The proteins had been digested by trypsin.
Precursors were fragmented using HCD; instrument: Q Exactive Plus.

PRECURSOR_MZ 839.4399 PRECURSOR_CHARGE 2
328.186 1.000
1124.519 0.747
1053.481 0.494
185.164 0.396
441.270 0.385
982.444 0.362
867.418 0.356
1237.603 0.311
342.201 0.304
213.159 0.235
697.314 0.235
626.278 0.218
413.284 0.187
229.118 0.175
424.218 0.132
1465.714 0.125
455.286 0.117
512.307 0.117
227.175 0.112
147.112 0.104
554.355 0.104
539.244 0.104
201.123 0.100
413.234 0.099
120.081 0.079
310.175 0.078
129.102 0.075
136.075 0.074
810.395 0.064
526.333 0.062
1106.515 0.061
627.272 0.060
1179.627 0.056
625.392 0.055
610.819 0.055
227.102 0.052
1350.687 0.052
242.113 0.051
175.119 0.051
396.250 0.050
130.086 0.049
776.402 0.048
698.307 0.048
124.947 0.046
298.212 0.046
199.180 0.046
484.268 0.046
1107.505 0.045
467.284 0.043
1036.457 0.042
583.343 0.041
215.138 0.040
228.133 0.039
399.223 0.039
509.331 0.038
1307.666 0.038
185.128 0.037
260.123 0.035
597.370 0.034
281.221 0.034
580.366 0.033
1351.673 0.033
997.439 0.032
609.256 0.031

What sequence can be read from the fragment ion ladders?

The 2+ precursor ion, m/z 839.4399, has neutral mass 1676.865 Da.

The y ions, taken from the C-terminus, build up from water plus a proton (19.018):
y1 147.112: +128.094 = K
y2 310.175: +163.063 = Y
y3 424.218: +114.043 = N
y4 539.244: +115.026 = D
y5 626.278: +87.034 = S
y6 697.314: +71.036 = A
y7 810.395: +113.081 = L/I
y8 867.418: +57.023 = G
y9 982.444: +115.026 = D
y10 1053.481: +71.037 = A
y11 1124.519: +71.038 = A
y12 1237.603: +113.084 = L/I
y13 1350.687: +113.084 = L/I
y14 1465.714: +115.027 = D
From: last y ion; to: whole peptide (MH+); difference: 212.16 = maybe L/I + V; order not shown

b-ion ladder, read starting at the N-terminus, from a single proton (1.007):
b2 213.159: +212.152 = maybe L/I + V; order not shown
b3 328.186: +115.027 = D
b4 441.270: +113.084 = L/I
b5 554.355: +113.085 = L/I
b6 625.392: +71.037 = A

Sequence with mass gaps: [gap 212.152]DLLAADGLASDNYK. L stands for leucine or isoleucine, which have the same mass.

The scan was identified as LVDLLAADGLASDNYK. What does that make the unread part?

LV weighs 212.152, for the gap of 212.152.
Whole peptide: calculated 1676.862 Da, measured 1676.865.

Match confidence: 99%
Interpreted peaks:
ion	m/z
y1-H2O	129.10
y1-NH3	130.09
imm(Y)	136.08
y1	147.11
LA internal	185.13
a2	185.16
LL-CO internal	199.18
DL-CO internal	201.12
b2	213.16
LL internal	227.18
DL internal	229.12
LLA internal	298.21
y2	310.18
b3	328.19
DLL internal	342.20
y3	424.22
b4	441.27
y4	539.24
b5	554.36
y5-NH3	609.26
b6	625.39
y5	626.28
y6	697.31
y7	810.40
y8	867.42
y9	982.44
y10-NH3	1036.46
y10	1053.48
y11-H2O	1106.52
y11	1124.52
y12	1237.60
y13	1350.69
b14-NH3	1351.67
y14	1465.71